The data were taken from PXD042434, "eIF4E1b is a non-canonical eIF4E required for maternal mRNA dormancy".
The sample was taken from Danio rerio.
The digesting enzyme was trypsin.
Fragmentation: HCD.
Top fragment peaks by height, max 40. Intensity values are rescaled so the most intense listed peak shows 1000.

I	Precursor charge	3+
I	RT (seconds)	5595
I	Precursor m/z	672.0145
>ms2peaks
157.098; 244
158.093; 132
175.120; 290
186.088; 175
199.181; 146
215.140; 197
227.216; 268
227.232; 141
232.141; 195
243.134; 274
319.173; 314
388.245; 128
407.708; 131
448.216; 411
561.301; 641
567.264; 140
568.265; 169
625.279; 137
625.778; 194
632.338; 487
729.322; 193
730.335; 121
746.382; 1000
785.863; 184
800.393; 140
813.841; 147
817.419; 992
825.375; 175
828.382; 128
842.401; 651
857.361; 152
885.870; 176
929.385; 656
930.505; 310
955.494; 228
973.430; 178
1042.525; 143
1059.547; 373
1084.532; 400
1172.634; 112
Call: NKEQGDGIIELANALESGR [99%]
Mods: none | Chemical formula: C83H140N26O32 | Calculated mass: 2013.0127 Da | Bonds covered: 12 of 18 | Protein match: Uncharacterized protein LOC767682 (sb:cb283, Q08CQ0) | Protein positions: 157-175 | Precursor neutral mass: 2013.022 Da
Fragment annotation: 158.09 y1-NH3, 175.12 y1, 186.09 int. QG, 215.14 int. IE-CO, 232.14 y2, 243.13 int. IE, 319.17 y3, 448.22 y4, 561.30 y5, 632.34 y6, 729.32 b7, 746.38 y7, 800.39 y8-NH3, 817.42 y8, 825.38 b8-NH3, 842.40 b8, 930.51 y9, 955.49 b9, 1042.53 y10-NH3, 1059.55 y10, 1084.53 b10, 1172.63 y11